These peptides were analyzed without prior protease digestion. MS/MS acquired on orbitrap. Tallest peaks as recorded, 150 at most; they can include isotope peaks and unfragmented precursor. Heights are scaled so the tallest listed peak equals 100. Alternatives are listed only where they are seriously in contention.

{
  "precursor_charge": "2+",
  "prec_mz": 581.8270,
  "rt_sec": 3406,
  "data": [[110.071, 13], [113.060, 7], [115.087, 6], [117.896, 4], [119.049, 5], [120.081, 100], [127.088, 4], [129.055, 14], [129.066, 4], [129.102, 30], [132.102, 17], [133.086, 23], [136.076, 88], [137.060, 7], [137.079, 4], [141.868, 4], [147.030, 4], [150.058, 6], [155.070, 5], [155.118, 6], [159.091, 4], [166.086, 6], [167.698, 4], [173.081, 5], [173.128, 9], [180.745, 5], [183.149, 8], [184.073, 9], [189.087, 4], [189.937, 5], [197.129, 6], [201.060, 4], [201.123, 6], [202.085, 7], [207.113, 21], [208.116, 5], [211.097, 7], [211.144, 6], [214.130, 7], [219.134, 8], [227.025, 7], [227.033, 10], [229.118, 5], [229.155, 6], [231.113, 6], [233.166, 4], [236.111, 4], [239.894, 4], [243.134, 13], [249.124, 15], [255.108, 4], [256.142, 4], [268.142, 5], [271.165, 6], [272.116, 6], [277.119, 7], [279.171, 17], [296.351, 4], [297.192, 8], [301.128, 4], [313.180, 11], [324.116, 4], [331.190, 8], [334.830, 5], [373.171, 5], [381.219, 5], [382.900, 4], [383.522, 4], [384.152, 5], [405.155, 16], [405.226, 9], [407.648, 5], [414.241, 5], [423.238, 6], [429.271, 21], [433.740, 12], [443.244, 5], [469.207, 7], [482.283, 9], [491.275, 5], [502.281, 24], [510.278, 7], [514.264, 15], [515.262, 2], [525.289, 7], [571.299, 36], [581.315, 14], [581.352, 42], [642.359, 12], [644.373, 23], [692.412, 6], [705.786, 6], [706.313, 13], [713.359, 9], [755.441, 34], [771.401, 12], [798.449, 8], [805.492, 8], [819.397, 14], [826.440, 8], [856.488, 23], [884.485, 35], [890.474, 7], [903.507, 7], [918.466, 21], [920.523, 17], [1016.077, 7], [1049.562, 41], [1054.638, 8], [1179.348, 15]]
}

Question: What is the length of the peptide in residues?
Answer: Residues: 9.

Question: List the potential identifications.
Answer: IEDRLKEFL (prob. 99%)

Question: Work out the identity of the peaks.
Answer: immonium F (120.081), y1+ (132.102), b2+ (243.134), b4-NH3++ (249.124), y2+ (279.171), b7-H2O++ (433.740), b4+ (514.264), b4+ isotope (515.262), y8++ (525.289), b6+ (755.441), y6+ (805.492), a7+ (856.488), b7+ (884.485), y7+ (920.523), y8+ (1049.562)